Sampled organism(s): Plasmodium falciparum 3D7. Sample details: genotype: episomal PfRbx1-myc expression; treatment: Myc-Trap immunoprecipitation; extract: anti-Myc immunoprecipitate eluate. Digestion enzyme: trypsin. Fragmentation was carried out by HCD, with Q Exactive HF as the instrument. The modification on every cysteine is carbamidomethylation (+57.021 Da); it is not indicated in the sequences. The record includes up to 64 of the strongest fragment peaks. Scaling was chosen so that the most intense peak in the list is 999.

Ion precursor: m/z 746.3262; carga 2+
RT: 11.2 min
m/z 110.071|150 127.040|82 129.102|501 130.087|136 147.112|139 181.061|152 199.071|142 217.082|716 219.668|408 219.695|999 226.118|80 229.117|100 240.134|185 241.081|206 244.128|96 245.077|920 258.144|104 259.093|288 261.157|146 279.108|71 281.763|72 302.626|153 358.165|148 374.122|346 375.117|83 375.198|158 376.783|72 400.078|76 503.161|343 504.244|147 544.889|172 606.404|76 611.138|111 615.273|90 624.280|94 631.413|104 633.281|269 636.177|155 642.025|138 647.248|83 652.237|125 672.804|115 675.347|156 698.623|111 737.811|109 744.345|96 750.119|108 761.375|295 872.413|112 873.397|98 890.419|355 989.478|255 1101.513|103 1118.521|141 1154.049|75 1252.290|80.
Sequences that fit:
1) DEEEVEKEENNK | 0.99
Chemical formula: C59H94N16O29
Calculated mass: 1490.6373 Da
Explained intensity: 62%
Backbone bonds with an ion: 10 of 11
Protein: Dihydrolipoamide acetyltransferase component of pyruvate dehydrogenase complex (PF3D7_0303700, O97227)
Position in protein: 117-128
Organism: Plasmodium falciparum
Observed mass: 1490.638 Da
Order taken from the database: D1-E2
Peak annotations: 129.102 (y1-H2O+); 130.087 (y1-NH3+); 147.112 (y1+); 217.082 (a2+); 229.117 (int(EV)); 240.134 (int(EK-H2O)); 241.081 (int(EE-H2O)); 244.128 (y2-NH3+); 245.077 (b2+); 258.144 (int(EK)); 259.093 (int(EE)); 261.157 (y2+); 358.165 (y3-NH3+); 374.122 (b3+); 375.198 (y3+); 503.161 (b4+); 504.244 (y4+); 615.273 (y5-H2O+); 624.280 (y10++); 633.281 (y5+); 737.811 (parent-NH3++); 744.345 (y6-NH3+); 761.375 (y6+); 872.413 (y7-H2O+); 873.397 (y7-NH3+); 890.419 (y7+); 989.478 (y8+); 1101.513 (y9-NH3+); 1118.521 (y9+)